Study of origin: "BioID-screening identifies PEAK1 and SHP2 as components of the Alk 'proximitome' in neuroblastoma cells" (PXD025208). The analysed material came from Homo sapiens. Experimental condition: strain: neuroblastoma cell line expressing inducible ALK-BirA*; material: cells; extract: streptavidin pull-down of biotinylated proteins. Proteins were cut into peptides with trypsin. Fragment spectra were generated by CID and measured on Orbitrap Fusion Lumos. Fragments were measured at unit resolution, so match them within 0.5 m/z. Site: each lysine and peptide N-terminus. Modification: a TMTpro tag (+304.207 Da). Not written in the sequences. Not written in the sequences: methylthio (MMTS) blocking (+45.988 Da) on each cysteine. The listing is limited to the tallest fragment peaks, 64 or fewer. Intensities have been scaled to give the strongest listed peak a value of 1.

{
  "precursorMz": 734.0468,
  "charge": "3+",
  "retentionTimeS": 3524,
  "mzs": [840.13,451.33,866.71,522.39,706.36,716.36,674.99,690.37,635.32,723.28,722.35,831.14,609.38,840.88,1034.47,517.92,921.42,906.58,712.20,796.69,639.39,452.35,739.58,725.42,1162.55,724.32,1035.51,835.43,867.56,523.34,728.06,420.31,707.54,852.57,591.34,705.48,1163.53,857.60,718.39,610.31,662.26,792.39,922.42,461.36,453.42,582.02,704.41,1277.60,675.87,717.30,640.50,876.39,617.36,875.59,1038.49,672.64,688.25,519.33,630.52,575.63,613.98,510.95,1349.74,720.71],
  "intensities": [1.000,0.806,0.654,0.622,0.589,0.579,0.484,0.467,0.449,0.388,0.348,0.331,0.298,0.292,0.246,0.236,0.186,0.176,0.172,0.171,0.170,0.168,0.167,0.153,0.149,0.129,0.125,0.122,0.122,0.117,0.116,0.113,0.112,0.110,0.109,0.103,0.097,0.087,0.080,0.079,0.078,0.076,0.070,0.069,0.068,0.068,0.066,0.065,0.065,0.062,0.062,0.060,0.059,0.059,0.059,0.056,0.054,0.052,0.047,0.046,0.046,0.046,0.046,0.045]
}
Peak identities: y(1) 451.33 | y(2) 522.39 | y(3) 609.38 | y(4) 723.28 | y(5) 852.57 | y(7) 1038.49 | b(1) 420.31 | b(2) 519.33 | b(5) 792.39 | b(6) 921.42 | b(7) 1034.47 | b(7)^2 517.92 | b(8) 1162.55 | b(9) 1277.60 | b(9)^2 639.39 | b(10)^2 674.99 | b(11)^2 739.58 | b(12)^2 796.69 | b(13)^2 840.13 | b(14)^2 875.59 | y(3)-H2O 591.34 | y(4)-NH3 706.36 | y(5)-NH3 835.43 | b(13)-H2O^2 831.14 | b(14)-H2O^2 866.71 | a(4) 635.32 | parent-H2O^3 728.06 | y(1)+i 452.35 | y(2)+i 523.34 | y(3)+i 610.31 | y(4)-NH3+i 707.54 | y(4)+i 724.32 | b(6)+i 922.42 | b(7)+i 1035.51 | b(8)+i 1163.53
Leading candidate: DVGSEEIQDAENSAK (prob. 99%)
Elemental formula: C79[13C]14H152N20[15N]4O36; Calculated monoisotopic mass: 2199.1152 Da; Precursor error: +1.5 ppm; Explained intensity: 71%; Protein match: Centrosome-associated protein ALMS1 (ALMS1, Q8TCU4); Neutral mass: 2199.119 Da; Residues the ladder does not order: G3-E5